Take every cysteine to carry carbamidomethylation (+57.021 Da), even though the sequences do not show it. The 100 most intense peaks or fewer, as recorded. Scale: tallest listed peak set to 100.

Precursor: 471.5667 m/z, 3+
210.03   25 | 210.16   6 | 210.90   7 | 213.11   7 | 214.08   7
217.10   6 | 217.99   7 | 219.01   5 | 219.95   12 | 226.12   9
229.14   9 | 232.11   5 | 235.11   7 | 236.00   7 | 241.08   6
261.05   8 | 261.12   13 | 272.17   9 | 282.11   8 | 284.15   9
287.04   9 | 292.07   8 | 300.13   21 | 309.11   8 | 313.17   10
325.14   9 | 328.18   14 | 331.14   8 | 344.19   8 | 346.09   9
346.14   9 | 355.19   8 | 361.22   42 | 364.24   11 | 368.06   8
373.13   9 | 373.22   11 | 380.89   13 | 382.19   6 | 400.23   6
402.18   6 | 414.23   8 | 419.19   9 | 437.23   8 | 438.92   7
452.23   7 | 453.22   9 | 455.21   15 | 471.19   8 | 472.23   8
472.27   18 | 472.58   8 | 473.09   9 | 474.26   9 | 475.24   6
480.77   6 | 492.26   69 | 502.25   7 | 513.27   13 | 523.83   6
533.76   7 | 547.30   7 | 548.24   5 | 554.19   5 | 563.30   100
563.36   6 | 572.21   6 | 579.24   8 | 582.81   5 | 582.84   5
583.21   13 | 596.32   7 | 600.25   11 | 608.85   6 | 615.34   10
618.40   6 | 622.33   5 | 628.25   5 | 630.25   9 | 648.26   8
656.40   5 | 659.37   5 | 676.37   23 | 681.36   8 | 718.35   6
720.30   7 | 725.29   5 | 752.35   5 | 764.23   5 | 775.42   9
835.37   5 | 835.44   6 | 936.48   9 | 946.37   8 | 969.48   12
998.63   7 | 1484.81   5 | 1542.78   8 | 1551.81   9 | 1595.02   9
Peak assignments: y3 +SVR (361.22) | y4 +M (492.26) | y5 +A (563.30) | y6 +L (676.37) | b5 (579.24) | y3-NH3 (344.19) | y4-H2O (474.26) | y4-NH3 (475.24) | b3-H2O (331.14) | b6-H2O (648.26)
Best hit: NFSETSALAMSVR (confidence 90%)
PTMs: none; Calculated monoisotopic mass: 1411.6766 Da; Bond coverage: 5 of 12; Source protein: Large ribosomal subunit protein mL44 (MRPL3, P36516); Residues: 249-261; Taxon: Saccharomyces cerevisiae

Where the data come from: Sample from Saccharomyces cerevisiae. Sample details: material: mitochondria. The protein sample was treated with trypsin for digestion. Note that the instrument was impact II. Fragments with a clear isotope pattern were recalculated as singly charged ions.